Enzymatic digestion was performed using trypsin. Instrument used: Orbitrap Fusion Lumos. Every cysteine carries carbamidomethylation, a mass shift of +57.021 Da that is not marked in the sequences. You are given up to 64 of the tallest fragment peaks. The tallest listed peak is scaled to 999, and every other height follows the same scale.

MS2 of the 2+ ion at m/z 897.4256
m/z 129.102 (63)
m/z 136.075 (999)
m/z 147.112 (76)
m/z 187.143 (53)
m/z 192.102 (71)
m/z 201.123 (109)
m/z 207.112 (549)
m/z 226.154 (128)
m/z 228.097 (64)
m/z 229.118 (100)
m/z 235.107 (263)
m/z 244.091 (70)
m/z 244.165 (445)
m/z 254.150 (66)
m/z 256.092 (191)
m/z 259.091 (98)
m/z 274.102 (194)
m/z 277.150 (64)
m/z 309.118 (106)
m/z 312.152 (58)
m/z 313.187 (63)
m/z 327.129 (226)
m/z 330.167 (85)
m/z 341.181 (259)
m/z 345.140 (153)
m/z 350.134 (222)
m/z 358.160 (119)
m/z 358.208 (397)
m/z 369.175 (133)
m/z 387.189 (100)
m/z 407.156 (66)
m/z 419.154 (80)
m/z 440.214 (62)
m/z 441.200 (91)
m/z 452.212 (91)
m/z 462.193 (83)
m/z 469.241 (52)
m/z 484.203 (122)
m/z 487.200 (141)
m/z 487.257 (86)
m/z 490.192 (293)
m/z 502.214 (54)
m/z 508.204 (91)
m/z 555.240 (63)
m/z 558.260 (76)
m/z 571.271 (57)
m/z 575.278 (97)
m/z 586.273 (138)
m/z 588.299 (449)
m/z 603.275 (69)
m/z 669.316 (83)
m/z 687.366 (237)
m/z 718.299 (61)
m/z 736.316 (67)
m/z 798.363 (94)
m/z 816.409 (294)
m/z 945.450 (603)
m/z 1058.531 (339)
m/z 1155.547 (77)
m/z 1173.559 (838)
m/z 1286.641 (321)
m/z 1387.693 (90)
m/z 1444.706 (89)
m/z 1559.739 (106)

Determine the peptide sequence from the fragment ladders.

The precursor has m/z 897.4256 and charge 2+, which gives a neutral mass of 1792.837 Da.

y series, C-terminal end first, starting from the mass of water plus a proton (19.018):
y1 147.112: +128.094 = K
y2 244.165: +97.053 = P
y3 358.208: +114.043 = N
y5 588.299: +230.091 = a gap, perhaps E + T, or M + V
y6 687.366: +99.067 = V
y7 816.409: +129.043 = E
y8 945.450: +129.041 = E
y9 1058.531: +113.081 = L/I
y10 1173.559: +115.028 = D
y11 1286.641: +113.082 = L/I
y12 1387.693: +101.052 = T
y13 1444.706: +57.013 = G
y14 1559.739: +115.033 = D
The whole peptide (MH+) lies 234.10 above the last y ion, matching a gap, perhaps A + Y, or F + S, or H + P

For the b series, read from the N-terminus and start from a proton (1.007):
b2 235.107: +234.100 = a gap, perhaps A + Y, or F + S, or H + P
b3 350.134: +115.027 = D
b4 407.156: +57.022 = G
b5 508.204: +101.048 = T
b7 736.316: +228.112 = a gap, perhaps D + L/I, or E + V, or M + P

Reading, N- to C-terminus: [234.100]DGTLDLEEV[230.091]NPK (unresolved stretches are given as masses). I and L are not distinguished.

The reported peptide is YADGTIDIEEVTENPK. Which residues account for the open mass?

YA weighs 234.100, for the gap of 234.100.
TE weighs 230.090, for the gap of 230.091.
Calculated mass 1792.837 Da; observed 1792.837 Da.

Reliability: firm
Annotated peaks: y1-H2O = 129.10 | imm. Y = 136.08 | y1 = 147.11 | int(VT) = 201.12 | a2 = 207.11 | y2-H2O = 226.15 | int(ID) = 229.12 | b2 = 235.11 | int(EN) = 244.09 | y2 = 244.17 | int(DGT-H2O) = 256.09 | int(EE) = 259.09 | int(DGT) = 274.10 | int(TID-H2O) = 312.15 | int(TEN-H2O) = 327.13 | int(TID) = 330.17 | y3-NH3 = 341.18 | int(TEN) = 345.14 | b3 = 350.13 | int(DIE) = 358.16 | y3 = 358.21 | int(DGTI) = 387.19 | b4 = 407.16 | y4-H2O = 469.24 | int(DIEE) = 487.20 | b5-H2O = 490.19 | b5 = 508.20 | y5-NH3 = 571.27 | y5 = 588.30 | b6-H2O = 603.28 | y6 = 687.37 | b7-H2O = 718.30 | b7 = 736.32 | y7 = 816.41 | y8 = 945.45 | y9 = 1058.53 | y10-H2O = 1155.55 | y10 = 1173.56 | y11 = 1286.64 | y12 = 1387.69 | y13 = 1444.71 | y14 = 1559.74